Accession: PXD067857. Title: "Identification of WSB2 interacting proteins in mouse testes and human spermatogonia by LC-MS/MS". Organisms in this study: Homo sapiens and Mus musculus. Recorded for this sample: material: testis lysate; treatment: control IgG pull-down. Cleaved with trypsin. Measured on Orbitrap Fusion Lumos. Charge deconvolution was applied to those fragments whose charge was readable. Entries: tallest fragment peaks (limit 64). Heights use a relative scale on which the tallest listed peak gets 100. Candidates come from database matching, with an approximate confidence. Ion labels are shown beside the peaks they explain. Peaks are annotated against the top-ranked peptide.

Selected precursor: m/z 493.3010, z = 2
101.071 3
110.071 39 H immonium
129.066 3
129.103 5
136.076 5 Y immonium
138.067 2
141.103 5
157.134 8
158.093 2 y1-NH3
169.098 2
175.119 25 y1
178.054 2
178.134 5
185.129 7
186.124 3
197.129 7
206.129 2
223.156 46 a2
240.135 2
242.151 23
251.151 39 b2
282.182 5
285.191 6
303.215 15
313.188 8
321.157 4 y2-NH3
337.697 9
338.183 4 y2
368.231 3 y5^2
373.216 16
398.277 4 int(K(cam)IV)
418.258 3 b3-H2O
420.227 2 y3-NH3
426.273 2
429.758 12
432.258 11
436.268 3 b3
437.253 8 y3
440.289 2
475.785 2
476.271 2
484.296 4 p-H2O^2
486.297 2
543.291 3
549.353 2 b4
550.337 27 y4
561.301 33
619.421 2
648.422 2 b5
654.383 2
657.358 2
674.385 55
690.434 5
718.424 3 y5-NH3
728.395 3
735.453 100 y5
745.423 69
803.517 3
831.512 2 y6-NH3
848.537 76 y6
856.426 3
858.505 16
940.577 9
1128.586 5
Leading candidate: HLK(cam)IVYR
Certainty: 90%
Chemical formula: C46H76N14O10
Theoretical neutral mass: 984.5869 Da
Intensity explained: 51%
Bonds covered: 6 of 6
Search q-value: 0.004
From protein: Large ribosomal subunit protein eL37 (RPL37, P61927)